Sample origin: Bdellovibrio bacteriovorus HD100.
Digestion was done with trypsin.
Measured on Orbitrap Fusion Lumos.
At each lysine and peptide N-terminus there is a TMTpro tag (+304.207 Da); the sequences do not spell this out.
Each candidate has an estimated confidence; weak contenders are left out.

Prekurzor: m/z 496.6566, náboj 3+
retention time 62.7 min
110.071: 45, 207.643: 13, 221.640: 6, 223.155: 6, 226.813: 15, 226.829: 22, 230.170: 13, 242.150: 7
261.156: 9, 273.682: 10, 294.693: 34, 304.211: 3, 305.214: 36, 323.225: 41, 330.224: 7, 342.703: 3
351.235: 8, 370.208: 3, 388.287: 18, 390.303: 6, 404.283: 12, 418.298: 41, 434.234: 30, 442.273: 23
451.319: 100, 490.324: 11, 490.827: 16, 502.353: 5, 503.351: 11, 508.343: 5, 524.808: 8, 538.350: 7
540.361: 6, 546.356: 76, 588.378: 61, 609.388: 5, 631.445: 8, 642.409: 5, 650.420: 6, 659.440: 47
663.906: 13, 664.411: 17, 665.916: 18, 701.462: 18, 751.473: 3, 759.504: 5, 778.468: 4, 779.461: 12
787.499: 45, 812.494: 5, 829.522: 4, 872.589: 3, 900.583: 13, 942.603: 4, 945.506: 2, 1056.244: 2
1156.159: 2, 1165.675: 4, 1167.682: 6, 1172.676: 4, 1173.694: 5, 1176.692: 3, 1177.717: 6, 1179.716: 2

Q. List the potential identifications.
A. LQLQLHK
Match probability: 99%

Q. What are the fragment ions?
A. 451.319 y1; 588.378 y2; 294.693 y2²⁺; 701.462 y3; 351.235 y3²⁺; 829.522 y4; 942.603 y5; 418.298 b1; 546.356 b2; 659.440 b3; 787.499 b4; 900.583 b5; 812.494 y4-NH3; 642.409 b3-NH3; 390.303 a1; 631.445 a3; 759.504 a4; 872.589 a5; 242.150 int. QL; 370.208 int. QLQ; 110.071 immonium H; 305.214 intact tag

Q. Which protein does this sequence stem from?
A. 7-carboxy-7-deazaguanine synthase (queE, Q6MRN5), residues 196 to 202.

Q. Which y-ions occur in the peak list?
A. y1, y2, y3, y4 and y5.